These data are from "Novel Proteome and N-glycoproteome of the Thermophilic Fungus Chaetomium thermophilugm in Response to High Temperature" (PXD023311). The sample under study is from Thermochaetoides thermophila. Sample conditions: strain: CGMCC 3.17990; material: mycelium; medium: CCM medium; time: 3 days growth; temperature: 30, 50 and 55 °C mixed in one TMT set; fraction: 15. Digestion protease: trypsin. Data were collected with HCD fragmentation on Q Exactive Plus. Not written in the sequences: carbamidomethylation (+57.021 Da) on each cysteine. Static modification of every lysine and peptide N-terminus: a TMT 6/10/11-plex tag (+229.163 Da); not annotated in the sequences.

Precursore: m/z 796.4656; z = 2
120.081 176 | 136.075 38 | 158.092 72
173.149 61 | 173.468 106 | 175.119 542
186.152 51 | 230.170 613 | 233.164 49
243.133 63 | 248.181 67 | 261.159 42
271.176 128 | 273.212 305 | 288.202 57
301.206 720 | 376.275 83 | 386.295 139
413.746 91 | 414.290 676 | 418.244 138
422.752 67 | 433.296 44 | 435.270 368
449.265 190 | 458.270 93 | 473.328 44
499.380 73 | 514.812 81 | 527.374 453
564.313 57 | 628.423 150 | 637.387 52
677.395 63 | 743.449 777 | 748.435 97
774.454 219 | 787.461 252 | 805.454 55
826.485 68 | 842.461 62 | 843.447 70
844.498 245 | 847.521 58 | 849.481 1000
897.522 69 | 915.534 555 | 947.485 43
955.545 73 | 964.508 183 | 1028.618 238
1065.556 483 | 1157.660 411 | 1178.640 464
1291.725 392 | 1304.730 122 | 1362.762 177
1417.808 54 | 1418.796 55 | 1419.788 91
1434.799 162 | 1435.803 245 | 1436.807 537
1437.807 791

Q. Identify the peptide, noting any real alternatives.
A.
#1 ALLTDTALEFLR | 99%

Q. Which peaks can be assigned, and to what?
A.
849.481 → y7+
743.449 → b5+
301.206 → b1+
414.290 → b2+
230.170 → cleaved tag
915.534 → b7+
175.119 → y1+
1065.556 → y9+
1178.640 → y10+
527.374 → b3+
1157.660 → b9+
1291.725 → y11+
435.270 → y3+
273.212 → a1+
787.461 → parent-H2O++
844.498 → b6+
1028.618 → b8+
964.508 → y8+
120.081 → imm F
628.423 → b4+
386.295 → a2+
418.244 → y3-NH3+
271.176 → y2-NH3+
1304.730 → b10+
748.435 → y6+
499.380 → a3+
158.092 → y1-NH3+
897.522 → b7-H2O+
826.485 → b6-H2O+
243.133 → LE internal
677.395 → y5+
288.202 → y2+
564.313 → y4+
1417.808 → b11+
233.164 → FL-CO internal
947.485 → y8-NH3+
261.159 → FL internal

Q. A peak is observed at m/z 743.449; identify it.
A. The m/z 743.449 peak is b5+, meaning the first 5 residues (ALLTD), charge 1+.

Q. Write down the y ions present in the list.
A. y1, y2, y3, y4, y5, y6, y7, y8, y9, y10 and y11.